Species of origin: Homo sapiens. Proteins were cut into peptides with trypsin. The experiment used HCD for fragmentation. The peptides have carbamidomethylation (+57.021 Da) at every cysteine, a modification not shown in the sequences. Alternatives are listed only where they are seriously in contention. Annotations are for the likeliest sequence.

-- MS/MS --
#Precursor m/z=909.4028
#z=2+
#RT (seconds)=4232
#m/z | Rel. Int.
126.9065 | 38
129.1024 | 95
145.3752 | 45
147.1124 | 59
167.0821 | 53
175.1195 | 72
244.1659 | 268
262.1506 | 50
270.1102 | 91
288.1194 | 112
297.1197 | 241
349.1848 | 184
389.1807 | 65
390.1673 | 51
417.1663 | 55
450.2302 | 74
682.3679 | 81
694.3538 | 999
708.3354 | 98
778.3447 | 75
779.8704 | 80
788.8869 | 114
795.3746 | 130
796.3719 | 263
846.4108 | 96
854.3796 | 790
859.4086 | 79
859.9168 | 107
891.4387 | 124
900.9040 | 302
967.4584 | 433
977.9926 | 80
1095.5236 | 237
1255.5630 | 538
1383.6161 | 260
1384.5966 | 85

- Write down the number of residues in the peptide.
  Peptide length = 15 residues.

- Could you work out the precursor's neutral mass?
  1816.791 Da, where the mass equals 2 times (m/z − 1.00728).

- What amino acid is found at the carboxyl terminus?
  Arginine, i.e. R.

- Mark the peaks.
  175.12 (y(1)) | 262.15 (y(2)) | 270.11 (b(3)-H2O) | 288.12 (b(3)) | 349.18 (y(3)) | 450.23 (y(4)) | 694.35 (y(6)) | 854.38 (y(7)) | 967.46 (y(8)) | 1095.52 (y(9)) | 1255.56 (y(10)) | 1383.62 (y(11))

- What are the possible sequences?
  1. GETFQCQLCPFTSSR, firm